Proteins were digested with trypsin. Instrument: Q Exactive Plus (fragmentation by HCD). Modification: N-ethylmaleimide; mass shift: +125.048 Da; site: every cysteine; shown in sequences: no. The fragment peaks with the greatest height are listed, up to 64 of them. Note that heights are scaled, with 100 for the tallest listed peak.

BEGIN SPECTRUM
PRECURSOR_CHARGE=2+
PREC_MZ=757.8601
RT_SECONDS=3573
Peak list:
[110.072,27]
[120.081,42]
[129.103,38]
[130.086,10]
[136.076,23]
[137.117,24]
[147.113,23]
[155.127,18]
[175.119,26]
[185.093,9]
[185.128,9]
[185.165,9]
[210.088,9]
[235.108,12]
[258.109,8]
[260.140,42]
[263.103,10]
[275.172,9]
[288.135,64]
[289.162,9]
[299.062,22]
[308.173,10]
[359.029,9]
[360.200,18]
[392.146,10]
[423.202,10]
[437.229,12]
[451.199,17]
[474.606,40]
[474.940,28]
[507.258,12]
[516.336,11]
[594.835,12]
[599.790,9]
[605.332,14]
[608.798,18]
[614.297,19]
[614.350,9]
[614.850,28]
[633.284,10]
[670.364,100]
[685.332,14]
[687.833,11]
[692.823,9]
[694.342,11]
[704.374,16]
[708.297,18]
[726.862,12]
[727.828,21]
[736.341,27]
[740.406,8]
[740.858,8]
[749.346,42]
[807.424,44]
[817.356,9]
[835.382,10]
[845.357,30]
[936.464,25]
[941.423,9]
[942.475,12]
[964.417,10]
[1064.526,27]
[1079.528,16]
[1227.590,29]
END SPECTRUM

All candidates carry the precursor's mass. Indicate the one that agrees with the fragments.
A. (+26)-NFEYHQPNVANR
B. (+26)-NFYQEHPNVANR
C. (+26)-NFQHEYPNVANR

B ((+26)-NFYQEHPNVANR). Matches among the b and y ions: 9 for A, 14 for B and 9 for C.

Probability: 0.85
What each peak is:
175.119	y1
289.162	y2
360.200	y3
670.364	y6
807.424	y7
936.464	y8
1064.526	y9
1227.590	y10
614.297	y10^2+
687.833	y11^2+
288.135	b2
451.199	b3
708.297	b5
845.357	b6
260.140	a2
423.202	a3
749.346	p-NH3^2+
258.109	int QE
110.072	H immonium
120.081	F immonium
136.076	Y immonium